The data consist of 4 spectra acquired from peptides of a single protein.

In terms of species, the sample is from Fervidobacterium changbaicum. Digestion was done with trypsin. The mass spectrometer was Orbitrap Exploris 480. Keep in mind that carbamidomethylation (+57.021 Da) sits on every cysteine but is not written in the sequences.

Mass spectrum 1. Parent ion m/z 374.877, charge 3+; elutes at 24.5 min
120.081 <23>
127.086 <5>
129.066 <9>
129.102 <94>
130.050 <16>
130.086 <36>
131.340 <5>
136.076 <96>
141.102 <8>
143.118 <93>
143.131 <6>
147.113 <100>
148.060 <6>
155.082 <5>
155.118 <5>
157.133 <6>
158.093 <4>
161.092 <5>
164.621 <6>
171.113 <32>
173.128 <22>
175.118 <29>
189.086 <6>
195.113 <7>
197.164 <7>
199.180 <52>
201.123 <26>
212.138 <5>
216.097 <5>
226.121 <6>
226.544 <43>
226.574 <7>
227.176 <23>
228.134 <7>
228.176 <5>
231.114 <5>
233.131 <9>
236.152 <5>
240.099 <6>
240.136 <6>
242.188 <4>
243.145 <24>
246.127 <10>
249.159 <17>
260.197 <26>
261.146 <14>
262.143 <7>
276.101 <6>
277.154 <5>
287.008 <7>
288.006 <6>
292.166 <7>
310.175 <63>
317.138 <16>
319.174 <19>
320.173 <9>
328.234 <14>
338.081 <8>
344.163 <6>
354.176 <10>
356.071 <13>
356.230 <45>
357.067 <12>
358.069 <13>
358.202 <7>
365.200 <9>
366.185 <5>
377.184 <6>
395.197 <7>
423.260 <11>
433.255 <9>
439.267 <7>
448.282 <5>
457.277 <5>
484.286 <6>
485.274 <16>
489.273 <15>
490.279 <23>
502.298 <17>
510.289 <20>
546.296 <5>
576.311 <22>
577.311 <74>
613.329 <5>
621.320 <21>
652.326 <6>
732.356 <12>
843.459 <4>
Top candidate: KGGLEQSIYK
Estimated confidence: firm
Close rivals: none found
Peak identities:
y(1)-H2O 129.102
y(1)-NH3 130.086
immonium Y 136.076
y(1) 147.113
b(3)-NH3 226.121
internal GGL 228.134
b(3) 243.145
y(2)-H2O 292.166
y(2) 310.175
a(4) 328.234
b(4) 356.230
y(3) 423.260
a(5) 457.277
b(5) 485.274
y(4) 510.289
b(6) 613.329
y(5)-NH3 621.320

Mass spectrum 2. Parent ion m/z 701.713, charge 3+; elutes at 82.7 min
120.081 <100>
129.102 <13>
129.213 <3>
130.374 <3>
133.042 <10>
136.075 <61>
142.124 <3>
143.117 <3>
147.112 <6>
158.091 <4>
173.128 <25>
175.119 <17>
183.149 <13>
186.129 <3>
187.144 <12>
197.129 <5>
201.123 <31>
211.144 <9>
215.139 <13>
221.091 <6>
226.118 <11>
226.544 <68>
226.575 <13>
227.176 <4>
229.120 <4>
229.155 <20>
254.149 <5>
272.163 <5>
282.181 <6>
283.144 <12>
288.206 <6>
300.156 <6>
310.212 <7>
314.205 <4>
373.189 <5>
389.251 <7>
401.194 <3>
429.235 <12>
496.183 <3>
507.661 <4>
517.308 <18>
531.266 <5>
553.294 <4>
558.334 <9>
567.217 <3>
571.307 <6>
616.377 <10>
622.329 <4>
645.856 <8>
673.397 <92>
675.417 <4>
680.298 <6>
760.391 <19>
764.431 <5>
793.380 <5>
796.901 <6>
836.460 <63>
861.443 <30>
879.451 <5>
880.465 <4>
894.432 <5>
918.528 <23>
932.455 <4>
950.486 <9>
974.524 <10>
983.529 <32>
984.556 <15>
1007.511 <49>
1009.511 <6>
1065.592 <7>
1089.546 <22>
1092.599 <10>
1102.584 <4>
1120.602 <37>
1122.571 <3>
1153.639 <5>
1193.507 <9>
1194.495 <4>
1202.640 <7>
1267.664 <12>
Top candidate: ITIIAHDDAGLFYGVQTLR
Estimated confidence: firm
Close rivals: none found
Peak identities:
immonium F 120.081
immonium Y 136.075
y(1)-NH3 158.091
y(1) 175.119
a(2) 187.144
b(2)-H2O 197.129
b(2) 215.139
internal YG 221.091
internal II 227.176
y(2) 288.206
b(3)-H2O 310.212
y(3) 389.251
y(4) 517.308
y(5) 616.377
y(6) 673.397
b(7) 764.431
y(7) 836.460
b(8)-H2O 861.443
b(8) 879.451
b(9) 950.486
y(8) 983.529
b(10) 1007.511
a(11) 1092.599
b(11)-H2O 1102.584
b(11) 1120.602
y(10) 1153.639
b(12) 1267.664

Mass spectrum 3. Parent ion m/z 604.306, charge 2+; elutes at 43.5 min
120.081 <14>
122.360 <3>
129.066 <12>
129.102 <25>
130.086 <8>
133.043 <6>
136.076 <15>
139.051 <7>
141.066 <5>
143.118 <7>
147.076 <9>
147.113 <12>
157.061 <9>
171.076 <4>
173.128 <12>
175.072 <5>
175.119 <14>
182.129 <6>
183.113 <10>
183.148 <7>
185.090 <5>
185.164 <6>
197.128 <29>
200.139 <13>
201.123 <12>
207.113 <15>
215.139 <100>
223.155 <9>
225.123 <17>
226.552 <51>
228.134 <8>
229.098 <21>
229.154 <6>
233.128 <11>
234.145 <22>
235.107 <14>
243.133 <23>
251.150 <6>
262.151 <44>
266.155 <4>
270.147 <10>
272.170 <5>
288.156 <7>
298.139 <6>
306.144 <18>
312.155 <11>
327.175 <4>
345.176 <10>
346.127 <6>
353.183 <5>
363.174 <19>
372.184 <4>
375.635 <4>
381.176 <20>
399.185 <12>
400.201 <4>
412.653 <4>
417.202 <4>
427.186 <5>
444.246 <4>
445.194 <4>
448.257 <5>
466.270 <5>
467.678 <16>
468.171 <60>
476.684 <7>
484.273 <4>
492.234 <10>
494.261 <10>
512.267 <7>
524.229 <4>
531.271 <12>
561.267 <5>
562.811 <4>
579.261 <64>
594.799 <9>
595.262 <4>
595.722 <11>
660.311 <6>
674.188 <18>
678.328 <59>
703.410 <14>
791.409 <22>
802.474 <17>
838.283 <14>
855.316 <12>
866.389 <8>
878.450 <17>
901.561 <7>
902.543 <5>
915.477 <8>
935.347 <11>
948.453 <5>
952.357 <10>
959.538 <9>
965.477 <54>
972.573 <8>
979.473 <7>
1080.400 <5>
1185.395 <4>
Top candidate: ELSSLVSEESK
Estimated confidence: firm
Close rivals: none found
Peak identities:
y(1)-H2O 129.102
y(1)-NH3 130.086
y(1) 147.113
a(2) 215.139
b(2)-H2O 225.123
y(2) 234.145
b(2) 243.133
internal LSS-H2O 270.147
internal LSS 288.156
b(3)-H2O 312.155
y(3)-H2O 345.176
internal SEE 346.127
b(4)-H2O 399.185
b(4) 417.202
internal VSEE 445.194
y(4) 492.234
b(5)-H2O 512.267
y(10)-NH3²⁺ 531.271
y(5) 579.261
y(6)-H2O 660.311
y(6) 678.328
y(7) 791.409
y(8) 878.450
y(9)-NH3 948.453
y(9) 965.477

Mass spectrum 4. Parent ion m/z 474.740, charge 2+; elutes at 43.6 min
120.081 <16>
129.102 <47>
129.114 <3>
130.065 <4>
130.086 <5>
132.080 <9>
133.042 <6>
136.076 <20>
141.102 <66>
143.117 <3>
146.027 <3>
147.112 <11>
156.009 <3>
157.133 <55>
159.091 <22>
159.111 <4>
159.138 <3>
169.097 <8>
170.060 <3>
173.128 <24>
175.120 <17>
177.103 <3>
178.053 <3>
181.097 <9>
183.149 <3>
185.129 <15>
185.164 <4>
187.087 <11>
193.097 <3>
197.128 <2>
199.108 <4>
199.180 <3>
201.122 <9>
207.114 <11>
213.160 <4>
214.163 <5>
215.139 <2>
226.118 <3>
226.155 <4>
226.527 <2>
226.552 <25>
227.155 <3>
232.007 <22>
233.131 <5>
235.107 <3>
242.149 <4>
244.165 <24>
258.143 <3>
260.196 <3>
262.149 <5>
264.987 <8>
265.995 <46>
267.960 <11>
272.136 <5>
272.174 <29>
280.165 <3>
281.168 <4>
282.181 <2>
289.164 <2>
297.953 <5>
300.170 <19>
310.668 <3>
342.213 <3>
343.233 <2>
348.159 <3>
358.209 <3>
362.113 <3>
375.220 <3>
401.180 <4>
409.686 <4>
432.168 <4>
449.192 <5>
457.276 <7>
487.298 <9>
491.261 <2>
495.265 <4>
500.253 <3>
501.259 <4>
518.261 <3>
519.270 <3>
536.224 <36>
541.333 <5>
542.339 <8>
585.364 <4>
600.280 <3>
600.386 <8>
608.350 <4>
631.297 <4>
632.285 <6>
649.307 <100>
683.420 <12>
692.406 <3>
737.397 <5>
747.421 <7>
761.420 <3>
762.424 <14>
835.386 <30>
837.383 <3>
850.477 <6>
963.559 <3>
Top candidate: IWLSCNR
Estimated confidence: firm
Close rivals: none found
Peak identities:
immonium R 129.114
immonium C(cam) 133.042
immonium W 159.091
y(1) 175.120
y(2)-NH3 272.136
a(2) 272.174
y(2) 289.164
b(2) 300.170
internal SCN 362.113
y(6)-NH3²⁺ 409.686
y(3)-NH3 432.168
y(3) 449.192
y(4) 536.224
y(5)-H2O 631.297
y(5)-NH3 632.285
y(5) 649.307
y(6) 835.386
Probable co-eluting peptide: KYPAILEIHGGPK (3+, m/z 474.94): y(1) 147.112, y(2) 244.165, y(4) 358.209, y(5) 495.265, y(6) 608.350, y(7) 737.397, y(8) 850.477, y(9) 963.559

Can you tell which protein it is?
Glycoside hydrolase (CBS1_09440, A0ABX5QUG4).

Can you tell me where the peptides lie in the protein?
ITIIAHDDAGLFYGVQTLR (88-106), ELSSLVSEESK (522-532), IWLSCNR (588-594), KGGLEQSIYK (595-604).

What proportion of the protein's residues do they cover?
The peptides include 47 of the 621 residues of the protein (8%).